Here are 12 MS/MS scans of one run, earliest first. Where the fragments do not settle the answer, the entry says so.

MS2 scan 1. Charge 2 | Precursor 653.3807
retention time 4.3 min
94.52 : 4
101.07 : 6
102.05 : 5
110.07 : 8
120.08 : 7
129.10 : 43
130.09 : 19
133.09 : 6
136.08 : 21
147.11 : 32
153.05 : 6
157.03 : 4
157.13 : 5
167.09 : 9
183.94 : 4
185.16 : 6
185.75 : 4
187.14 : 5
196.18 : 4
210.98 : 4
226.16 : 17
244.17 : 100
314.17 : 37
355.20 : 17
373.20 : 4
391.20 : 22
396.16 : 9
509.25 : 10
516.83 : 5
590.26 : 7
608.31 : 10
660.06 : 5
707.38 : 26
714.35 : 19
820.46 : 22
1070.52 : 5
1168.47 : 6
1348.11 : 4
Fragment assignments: y1 +K (147.11); y2 +P (244.17); y3 +E (373.20); b3 +NSH[Carbamidomethyl] (396.16); b4 +L (509.25); b5 +V (608.31); b6 +V (707.38); b7 +L (820.46); y1-H2O (129.10); y1-NH3 (130.09); y2-H2O (226.16); y3-H2O (355.20); Imm-E (102.05); Imm-H (110.07)
Candidates:
#1 NSH[Carbamidomethyl]LVVLIEPK - low
#2 [Carbamidomethyl]-NSHLVVLIEPK - very low
The peaks do not settle the modification site.

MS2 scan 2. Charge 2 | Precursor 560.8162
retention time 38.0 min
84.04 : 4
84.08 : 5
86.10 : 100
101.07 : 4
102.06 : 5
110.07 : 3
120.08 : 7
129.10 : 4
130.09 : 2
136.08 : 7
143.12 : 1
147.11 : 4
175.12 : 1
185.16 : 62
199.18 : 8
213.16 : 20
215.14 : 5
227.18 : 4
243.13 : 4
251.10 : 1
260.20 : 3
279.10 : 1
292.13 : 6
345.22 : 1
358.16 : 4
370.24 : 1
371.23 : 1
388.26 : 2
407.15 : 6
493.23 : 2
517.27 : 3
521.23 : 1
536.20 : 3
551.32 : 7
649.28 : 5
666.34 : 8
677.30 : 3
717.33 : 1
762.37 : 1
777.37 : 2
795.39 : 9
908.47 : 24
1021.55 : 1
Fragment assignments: y1 +K (147.11); y2 +I (260.20); y6 (795.39); y7 +L (908.47); y8 +L (1021.55); b2 +VL (213.16); y1-H2O (129.10); y1-NH3 (130.09); y3-H2O (371.23); a2 (185.16); int. LL-CO (199.18); int. EI-CO (215.14); int. LL (227.18); int. EI (243.13); int. SD[Carbamidomethyl]F (407.15); int. SD[Carbamidomethyl]FE (536.20); Imm-E-H2O (84.04); Imm-K-NH3 (84.08); Imm-L/I (86.10); Imm-E (102.06); Imm-F (120.08)
Candidates:
#1 VLLSD[Carbamidomethyl]FEIK - low
#2 VLLSDFE[Carbamidomethyl]IK - very low
The peaks do not settle the modification site.

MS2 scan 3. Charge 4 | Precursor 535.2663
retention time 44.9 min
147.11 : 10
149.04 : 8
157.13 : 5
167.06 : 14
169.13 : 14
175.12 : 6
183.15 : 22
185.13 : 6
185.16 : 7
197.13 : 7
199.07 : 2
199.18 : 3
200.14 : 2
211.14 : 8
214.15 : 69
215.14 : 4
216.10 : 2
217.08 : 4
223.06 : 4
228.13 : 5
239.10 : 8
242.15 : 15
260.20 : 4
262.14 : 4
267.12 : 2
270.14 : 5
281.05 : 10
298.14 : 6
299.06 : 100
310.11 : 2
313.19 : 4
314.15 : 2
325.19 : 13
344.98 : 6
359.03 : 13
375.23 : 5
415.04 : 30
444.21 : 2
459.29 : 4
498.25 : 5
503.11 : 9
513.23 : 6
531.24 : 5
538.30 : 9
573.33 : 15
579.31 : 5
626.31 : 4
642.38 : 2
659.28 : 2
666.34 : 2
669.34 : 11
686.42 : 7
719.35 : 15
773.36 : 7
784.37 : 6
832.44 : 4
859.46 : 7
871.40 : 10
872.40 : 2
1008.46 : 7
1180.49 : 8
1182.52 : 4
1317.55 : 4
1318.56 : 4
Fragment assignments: y1 +R (175.12); y3 +LS (375.23); y4 +Y (538.30); y5 +M (669.34); y6 +D (784.37); y7 +S (871.40); y8 +H (1008.46); y10 +GD (1180.49); y11 +H (1317.55); y11++ (659.28); b2 +[Carbamidomethyl]-AL (242.15); b3 +A (313.19); b17+++ (626.31); a2 (214.15); int. HGD (310.11); int. PLN (325.19); y11 M+1 (1318.56)
Candidates:
#1 [Carbamidomethyl]-ALAAPLNIHGDHSDMYLSR - medium

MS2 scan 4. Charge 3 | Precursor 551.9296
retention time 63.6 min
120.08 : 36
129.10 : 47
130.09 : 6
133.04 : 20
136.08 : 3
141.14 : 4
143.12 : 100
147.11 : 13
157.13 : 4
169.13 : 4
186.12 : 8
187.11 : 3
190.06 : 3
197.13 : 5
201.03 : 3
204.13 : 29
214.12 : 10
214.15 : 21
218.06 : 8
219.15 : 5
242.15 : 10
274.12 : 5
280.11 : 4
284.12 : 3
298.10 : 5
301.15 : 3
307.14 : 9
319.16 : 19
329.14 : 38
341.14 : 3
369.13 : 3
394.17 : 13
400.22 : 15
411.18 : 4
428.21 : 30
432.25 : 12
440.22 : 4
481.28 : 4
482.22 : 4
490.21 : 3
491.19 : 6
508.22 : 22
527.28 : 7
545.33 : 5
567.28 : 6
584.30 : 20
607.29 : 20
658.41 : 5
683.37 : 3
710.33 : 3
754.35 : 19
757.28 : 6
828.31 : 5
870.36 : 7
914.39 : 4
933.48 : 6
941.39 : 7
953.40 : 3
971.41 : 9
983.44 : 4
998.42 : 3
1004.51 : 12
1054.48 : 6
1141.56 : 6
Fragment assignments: y1 +K (147.11); y2 +C[Carbamidomethyl] (307.14); y3 +S (394.17); y4 +N (508.22); y5 +V (607.29); y6 +F (754.35); y7 +C[Carbamidomethyl] (914.39); y8 +G (971.41); b2 +[Carbamidomethyl]-VG (214.12); b3 +D (329.14); b4 +V (428.21); b5 +V (527.28); b6 +G (584.30); b7 +V (683.37); y1-NH3 (130.09); y4-H2O (490.21); y4-NH3 (491.19); y8-H2O (953.40); a1 (129.10); a2 (186.12); a3 (301.15); a4 (400.22); int. GC[Carbamidomethyl]-CO (190.06); int. GC[Carbamidomethyl] (218.06); Imm-F (120.08); Imm-C(cam) (133.04)
Candidates:
#1 [Carbamidomethyl]-VGDVVGVGC[Carbamidomethyl]FVNSC[Carbamidomethyl]K - medium

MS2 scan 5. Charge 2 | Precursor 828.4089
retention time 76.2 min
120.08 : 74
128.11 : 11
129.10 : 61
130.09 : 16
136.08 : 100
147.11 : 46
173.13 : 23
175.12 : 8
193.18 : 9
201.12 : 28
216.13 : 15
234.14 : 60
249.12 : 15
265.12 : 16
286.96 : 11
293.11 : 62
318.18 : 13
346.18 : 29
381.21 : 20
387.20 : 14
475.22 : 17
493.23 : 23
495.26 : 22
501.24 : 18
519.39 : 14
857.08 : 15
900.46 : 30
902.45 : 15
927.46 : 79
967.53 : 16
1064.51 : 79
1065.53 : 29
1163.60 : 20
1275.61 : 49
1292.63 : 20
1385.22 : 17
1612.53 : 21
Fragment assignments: y1 +K (147.11); y2 +S (234.14); y3 +F (381.21); y4 +N (495.26); y8 (927.46); y9 +H (1064.51); y10 +V (1163.60); y11 +E (1292.63); b2 +VT (201.12); b4 +YE (493.23); b11 (1275.61); y1-H2O (129.10); y1-NH3 (130.09); y2-H2O (216.13); b3-H2O (346.18); b4-H2O (475.22); a2 (173.13); int. TY (265.12); int. YE (293.11); Imm-F (120.08); Imm-Y (136.08)
Candidates:
#1 VTYEVHGDFINFSK - high
Formula: C77H110N18O23

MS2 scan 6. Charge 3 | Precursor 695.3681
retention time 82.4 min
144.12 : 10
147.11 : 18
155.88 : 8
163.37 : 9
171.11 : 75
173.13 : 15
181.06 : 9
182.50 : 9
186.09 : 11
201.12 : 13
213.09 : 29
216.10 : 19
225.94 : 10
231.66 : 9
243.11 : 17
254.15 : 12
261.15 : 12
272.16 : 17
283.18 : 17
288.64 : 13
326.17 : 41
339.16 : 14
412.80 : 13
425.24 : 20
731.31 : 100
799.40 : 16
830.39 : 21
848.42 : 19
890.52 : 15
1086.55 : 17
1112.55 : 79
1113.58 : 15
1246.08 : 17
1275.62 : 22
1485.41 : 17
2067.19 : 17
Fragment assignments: y1 +K (147.11); y2 +N (261.15); y6 (731.31); y7 +V (830.39); y10 +PGK (1112.55); y11 +Y (1275.62); b2 +GI (171.11); b3 +T (272.16); b3-H2O (254.15); int. PD (213.09); int. PGK (283.18); int. PDI (326.17); int. PDIV (425.24)
Candidates:
#1 GITPDIVIYPGKVPEN[Deamidated]ENK - medium
#2 GITPDIVIYPGKVPENEN[Deamidated]K - very low
The peaks do not settle the modification site.

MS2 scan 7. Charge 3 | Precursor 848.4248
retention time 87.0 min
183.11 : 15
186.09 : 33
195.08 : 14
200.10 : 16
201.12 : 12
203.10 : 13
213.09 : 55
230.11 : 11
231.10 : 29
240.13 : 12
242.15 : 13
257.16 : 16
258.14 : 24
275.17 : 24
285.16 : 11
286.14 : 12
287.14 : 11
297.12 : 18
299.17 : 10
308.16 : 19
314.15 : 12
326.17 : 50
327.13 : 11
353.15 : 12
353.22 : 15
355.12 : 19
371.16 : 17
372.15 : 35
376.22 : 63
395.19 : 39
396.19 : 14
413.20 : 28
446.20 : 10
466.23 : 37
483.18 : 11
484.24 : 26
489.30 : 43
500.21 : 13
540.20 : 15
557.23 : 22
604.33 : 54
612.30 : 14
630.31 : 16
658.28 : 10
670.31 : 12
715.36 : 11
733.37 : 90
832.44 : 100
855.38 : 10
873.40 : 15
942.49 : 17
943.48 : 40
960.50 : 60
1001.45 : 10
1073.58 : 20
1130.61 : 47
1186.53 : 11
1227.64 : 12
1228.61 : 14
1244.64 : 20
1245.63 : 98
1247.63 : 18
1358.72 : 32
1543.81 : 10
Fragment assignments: y2 +QK (275.17); y3 +T (376.22); y4 +L (489.30); y5 +D (604.33); y6 +E (733.37); y7 +V (832.44); y8 +Q (960.50); y9 +L (1073.58); y10 +G (1130.61); y11 +N (1244.64); b2 +ET (231.10); b6 (630.31); b9 +N[Deamidated]GA (873.40); b10 +Q (1001.45); b12 +GQ (1186.53); y2-H2O (257.16); y2-NH3 (258.14); y6-H2O (715.36); y8-H2O (942.49); y8-NH3 (943.48); b2-H2O (213.09); b3-H2O (326.17); b4-H2O (413.20); b5-H2O (484.24); b6-H2O (612.30); b9-H2O (855.38); a2 (203.10); int. IS-H2O (183.11); int. QG (186.09); int. AQ (200.10); int. IS (201.12); int. TQ (230.11); int. QL (242.15); int. LNG (285.16); int. SAQ (287.14); int. GQL (299.17); int. QGQ (314.15); int. AQN[Deamidated]G (372.15)
Candidates:
#1 ETISAQN[Deamidated]GAQGQLNGLQVEDLTQK - medium
#2 ETISAQNGAQGQLN[Deamidated]GLQVEDLTQK - very low
The peaks do not settle the modification site.

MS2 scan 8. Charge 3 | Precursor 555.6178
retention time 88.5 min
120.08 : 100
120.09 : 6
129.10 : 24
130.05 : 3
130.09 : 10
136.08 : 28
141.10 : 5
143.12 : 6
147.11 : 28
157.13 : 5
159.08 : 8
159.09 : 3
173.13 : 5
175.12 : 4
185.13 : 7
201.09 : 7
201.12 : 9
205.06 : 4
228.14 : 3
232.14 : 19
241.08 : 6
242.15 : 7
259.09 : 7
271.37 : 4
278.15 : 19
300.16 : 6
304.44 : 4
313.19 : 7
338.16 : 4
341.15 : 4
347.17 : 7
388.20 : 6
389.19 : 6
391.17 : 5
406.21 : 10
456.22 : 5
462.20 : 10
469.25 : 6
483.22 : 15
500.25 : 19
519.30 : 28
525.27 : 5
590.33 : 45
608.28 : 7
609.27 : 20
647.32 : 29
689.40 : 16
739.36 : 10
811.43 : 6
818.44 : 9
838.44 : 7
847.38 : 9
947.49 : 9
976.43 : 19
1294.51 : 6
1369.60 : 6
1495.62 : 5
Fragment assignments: y1 +K (147.11); y2 +M (278.15); y3 +Q (406.21); y4 +L (519.30); y5 +A (590.33); y6 +V (689.40); y7 +E (818.44); y8 +E (947.49); b4 (500.25); b5 +F (647.32); b7 +AE (847.38); b8 +E (976.43); y1-H2O (129.10); y1-NH3 (130.09); y3-H2O (388.20); y3-NH3 (389.19); b2-H2O++ (120.08); b4-NH3 (483.22); int. AL-CO (157.13); int. AL (185.13); int. AE (201.09); int. EE-H2O (241.08); int. LQ (242.15); int. EE (259.09); int. EVA (300.16); int. ALQ (313.19); int. AENF (462.20)
Candidates:
#1 [Carbamidomethyl]-KAENFAEEVALQMK - low
#2 KAE[Carbamidomethyl]NFAEEVALQMK - very low
The peaks do not settle the modification site.

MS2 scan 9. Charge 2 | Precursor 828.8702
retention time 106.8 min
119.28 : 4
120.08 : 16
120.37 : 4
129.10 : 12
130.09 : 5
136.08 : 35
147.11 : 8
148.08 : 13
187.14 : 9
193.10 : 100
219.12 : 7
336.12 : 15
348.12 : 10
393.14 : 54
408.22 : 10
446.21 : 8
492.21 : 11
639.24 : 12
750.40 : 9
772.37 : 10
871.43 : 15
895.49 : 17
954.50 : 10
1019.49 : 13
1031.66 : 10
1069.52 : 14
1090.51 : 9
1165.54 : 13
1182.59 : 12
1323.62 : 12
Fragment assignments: y1 +K (147.11); y3 +NF (408.22); y6 +NYS (772.37); y7 +V (871.43); y9 +M[Oxidation]F (1165.54); b2 +[Carbamidomethyl]-YD (336.12); b3 +G (393.14); b4 +V (492.21); b5 +M[Oxidation] (639.24); y1-H2O (129.10); y1-NH3 (130.09); a1 (193.10); Imm-F (120.08); Imm-Y (136.08)
Candidates:
#1 [Carbamidomethyl]-YDGVM[Oxidation]FVNYSNFK - medium

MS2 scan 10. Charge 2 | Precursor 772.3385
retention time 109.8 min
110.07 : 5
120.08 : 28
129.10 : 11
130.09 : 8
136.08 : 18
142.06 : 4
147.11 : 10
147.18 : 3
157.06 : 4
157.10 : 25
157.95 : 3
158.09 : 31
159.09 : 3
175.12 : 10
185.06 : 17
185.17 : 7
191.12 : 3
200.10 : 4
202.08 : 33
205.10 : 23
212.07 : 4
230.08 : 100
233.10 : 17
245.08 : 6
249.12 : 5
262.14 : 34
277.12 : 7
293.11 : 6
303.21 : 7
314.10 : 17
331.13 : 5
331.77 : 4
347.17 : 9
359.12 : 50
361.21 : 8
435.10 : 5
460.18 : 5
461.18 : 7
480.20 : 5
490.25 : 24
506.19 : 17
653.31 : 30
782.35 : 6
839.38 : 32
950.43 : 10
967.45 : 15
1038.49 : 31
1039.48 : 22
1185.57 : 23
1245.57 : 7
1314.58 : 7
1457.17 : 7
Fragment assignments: y1 +K (147.11); y2 +D (262.14); y3 +V (361.21); y4 +E (490.25); y5 +Y (653.31); y6 +W (839.38); y7 +Q (967.45); y8 +A (1038.49); y9 +F (1185.57); y10 +E (1314.58); b2 +[Carbamidomethyl]-GD (230.08); b3 +E (359.12); b4 +F (506.19); y1-H2O (129.10); y1-NH3 (130.09); y7-NH3 (950.43); b2-H2O (212.07); a2 (202.08); a3 (331.13); int. AQ (200.10); int. DE (245.08); int. EF-CO (249.12); int. EF (277.12); int. YE (293.11); int. FAQ (347.17); Imm-F (120.08); Imm-Y (136.08); Imm-W (159.09)
Candidates:
#1 [Carbamidomethyl]-GDEFAQWYEVDK - medium
#2 GD[Carbamidomethyl]EFAQWYEVDK - very low
The peaks do not settle the modification site.

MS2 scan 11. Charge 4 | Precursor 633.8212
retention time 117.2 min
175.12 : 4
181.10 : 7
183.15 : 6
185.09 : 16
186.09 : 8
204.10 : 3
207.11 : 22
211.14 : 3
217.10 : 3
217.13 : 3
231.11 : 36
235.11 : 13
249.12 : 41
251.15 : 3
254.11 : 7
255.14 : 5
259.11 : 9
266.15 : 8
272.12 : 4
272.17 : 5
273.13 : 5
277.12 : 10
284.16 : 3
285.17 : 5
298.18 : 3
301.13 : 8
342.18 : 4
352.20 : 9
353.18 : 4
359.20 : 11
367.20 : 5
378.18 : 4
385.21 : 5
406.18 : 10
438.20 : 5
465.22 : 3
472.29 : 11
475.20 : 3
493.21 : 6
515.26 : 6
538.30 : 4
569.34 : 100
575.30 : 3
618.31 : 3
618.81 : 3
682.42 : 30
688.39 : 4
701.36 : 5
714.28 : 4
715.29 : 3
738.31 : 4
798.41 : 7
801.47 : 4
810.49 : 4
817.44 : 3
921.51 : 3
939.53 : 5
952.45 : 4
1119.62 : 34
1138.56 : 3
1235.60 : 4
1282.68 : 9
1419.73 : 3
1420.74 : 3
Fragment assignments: y1 +R (175.12); y2 +P (272.17); y3 +S (359.20); y4 +L (472.29); y5 +P (569.34); y5++ (285.17); y6 +L (682.42); y7 +Q (810.49); y8 +E (939.53); b2 +EF (277.12); y2-NH3 (255.14); y3-NH3 (342.18); y8-H2O (921.51); b2-H2O (259.11); b3-H2O (406.18); b4-H2O (493.21); a2 (249.12); int. LP-CO (183.15); int. SP (185.09); int. FS-CO (207.11); int. LP (211.14); int. FS-H2O (217.10); int. FS (235.11); int. SPS-H2O (254.11); int. PSV-H2O (266.15); int. SPS (272.12); int. PSV (284.16); int. PLS (298.18); int. PSVT (385.21)
Candidates:
#1 EFFSPSVTIH[Carbamidomethyl]YPMEQLPLSPR - very low
#2 EFFSPSVTIHYPM[Carbamidomethyl]EQLPLSPR - very low
The peaks do not settle the modification site.

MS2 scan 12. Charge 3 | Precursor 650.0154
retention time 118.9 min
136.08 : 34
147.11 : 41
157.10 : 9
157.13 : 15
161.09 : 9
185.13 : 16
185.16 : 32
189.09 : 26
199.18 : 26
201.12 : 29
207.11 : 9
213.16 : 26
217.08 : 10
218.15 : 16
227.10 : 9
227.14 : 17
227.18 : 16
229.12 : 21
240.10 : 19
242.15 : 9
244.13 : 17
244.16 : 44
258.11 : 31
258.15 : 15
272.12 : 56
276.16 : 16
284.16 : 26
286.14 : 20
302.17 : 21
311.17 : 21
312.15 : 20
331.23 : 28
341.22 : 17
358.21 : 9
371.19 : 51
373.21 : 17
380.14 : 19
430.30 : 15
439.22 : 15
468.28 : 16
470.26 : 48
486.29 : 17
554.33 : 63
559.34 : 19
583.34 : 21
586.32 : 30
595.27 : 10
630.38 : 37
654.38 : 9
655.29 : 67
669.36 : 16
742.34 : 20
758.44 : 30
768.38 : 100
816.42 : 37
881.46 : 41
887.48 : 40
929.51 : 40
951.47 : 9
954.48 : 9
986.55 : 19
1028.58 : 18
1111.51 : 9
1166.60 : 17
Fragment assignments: y1 +K (147.11); y2 +E (276.16); y3 +Y (439.22); y5 +SE (655.29); y6 +L (768.38); y7 +I (881.46); y10 +N[Deamidated]GL (1166.60); b2 +VI (213.16); b3 +Q (341.22); b4 +E (470.26); b5 +I (583.34); b6 +A (654.38); b9 +QN[Deamidated]G (954.48); y2-H2O (258.15); a2 (185.16); int. N[Deamidated]GL (286.14); int. IQE (371.19); int. SEY (380.14); Imm-Y (136.08)
Candidates:
#1 VIQEIAQN[Deamidated]GLILSEYEK - fairly high
Formula: C87H142N20O30

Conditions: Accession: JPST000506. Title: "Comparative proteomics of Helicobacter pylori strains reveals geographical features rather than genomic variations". Experimental condition: organism: Helicobacter pylori. Digested with trypsin.